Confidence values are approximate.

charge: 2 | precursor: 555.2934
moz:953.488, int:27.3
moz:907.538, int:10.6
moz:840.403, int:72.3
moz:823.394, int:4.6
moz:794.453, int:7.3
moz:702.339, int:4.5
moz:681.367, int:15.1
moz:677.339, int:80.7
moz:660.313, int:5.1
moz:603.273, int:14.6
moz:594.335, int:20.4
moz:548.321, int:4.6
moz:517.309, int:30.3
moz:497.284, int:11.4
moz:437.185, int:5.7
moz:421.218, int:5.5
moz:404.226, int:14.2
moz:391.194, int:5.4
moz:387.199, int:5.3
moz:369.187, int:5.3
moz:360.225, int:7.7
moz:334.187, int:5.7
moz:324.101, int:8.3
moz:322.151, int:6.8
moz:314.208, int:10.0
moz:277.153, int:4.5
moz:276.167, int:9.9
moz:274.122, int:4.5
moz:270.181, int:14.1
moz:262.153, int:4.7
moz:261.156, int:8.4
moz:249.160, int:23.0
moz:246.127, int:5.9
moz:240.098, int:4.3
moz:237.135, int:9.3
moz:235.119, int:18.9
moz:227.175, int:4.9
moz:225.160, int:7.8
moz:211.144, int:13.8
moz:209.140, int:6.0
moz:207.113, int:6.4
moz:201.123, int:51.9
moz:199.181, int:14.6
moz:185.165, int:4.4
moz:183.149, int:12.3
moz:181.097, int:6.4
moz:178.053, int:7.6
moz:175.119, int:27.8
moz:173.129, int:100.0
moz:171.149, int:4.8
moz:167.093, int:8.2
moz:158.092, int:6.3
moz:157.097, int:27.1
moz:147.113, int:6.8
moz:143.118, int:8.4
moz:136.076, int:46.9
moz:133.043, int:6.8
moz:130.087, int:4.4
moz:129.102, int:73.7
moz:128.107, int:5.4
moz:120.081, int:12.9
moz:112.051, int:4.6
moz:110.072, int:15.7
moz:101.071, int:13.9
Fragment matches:
677.339,y5
129.102,a2
840.403,y6
136.076,imm(Y)
517.309,y4
175.119,y1
953.488,y7
157.097,b2
249.160,internal-LY-CO
404.226,y3
270.181,b3
101.071,imm(Q)
276.167,y2
324.101,internal-YC(+57.02)
133.043,imm(C(cam))
158.092,y1-NH3
246.127,internal-C(+57.02)L-CO
437.185,internal-LYC(+57.02)
387.199,y3-NH3
660.313,y5-NH3
277.153,internal-LY
274.122,internal-C(+57.02)L
Proposed peptides:
1. GVLYC(+57.02)LQTR 0.99
Mods: carbamidomethylation on C5; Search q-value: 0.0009; Measured neutral mass: 1108.572 Da; Residues whose order the peaks leave open: G1-V2

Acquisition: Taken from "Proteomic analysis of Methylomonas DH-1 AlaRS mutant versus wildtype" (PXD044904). The biological source of the sample is Methylomonas sp. Cleaved with trypsin. Spectra were acquired by HCD fragmentation; the instrument was Q Exactive Plus.